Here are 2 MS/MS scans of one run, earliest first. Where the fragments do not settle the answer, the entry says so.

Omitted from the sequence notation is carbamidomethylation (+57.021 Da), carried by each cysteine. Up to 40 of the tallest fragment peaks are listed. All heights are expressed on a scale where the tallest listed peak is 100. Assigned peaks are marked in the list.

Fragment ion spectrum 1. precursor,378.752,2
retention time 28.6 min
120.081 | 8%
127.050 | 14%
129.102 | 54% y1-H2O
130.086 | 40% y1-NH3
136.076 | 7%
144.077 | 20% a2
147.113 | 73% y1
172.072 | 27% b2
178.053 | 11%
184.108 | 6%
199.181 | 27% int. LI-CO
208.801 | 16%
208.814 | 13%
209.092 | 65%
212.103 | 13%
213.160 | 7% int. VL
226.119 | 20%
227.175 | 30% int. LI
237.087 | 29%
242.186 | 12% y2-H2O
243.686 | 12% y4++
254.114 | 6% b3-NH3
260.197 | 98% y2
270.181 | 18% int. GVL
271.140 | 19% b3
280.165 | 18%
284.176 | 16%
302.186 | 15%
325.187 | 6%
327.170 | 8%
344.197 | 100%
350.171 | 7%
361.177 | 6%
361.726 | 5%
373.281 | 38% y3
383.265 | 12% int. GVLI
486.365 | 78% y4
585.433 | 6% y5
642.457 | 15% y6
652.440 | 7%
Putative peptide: NGVLIIK
Certainty: 95%
Theoretical neutral mass: 755.4905 Da
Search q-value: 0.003
Residues whose order the peaks leave open: none

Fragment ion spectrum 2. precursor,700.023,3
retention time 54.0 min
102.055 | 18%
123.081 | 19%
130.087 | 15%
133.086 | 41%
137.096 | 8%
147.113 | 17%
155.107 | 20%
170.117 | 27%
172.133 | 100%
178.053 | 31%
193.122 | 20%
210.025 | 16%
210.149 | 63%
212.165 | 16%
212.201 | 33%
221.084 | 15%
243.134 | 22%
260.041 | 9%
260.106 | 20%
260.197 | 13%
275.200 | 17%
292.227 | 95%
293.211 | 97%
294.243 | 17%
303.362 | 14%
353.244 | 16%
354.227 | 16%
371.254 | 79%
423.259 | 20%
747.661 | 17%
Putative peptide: no peptide assigned

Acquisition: The sample analysed here came from Macrostomum lignano. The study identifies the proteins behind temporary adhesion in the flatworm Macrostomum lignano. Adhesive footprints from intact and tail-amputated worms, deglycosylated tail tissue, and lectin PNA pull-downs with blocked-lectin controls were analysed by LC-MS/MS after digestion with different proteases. Sample conditions: strain: DV1; material: adhesive footprints. Peptides were produced with trypsin as the protease. Note that the data were acquired on Q Exactive with HCD fragmentation.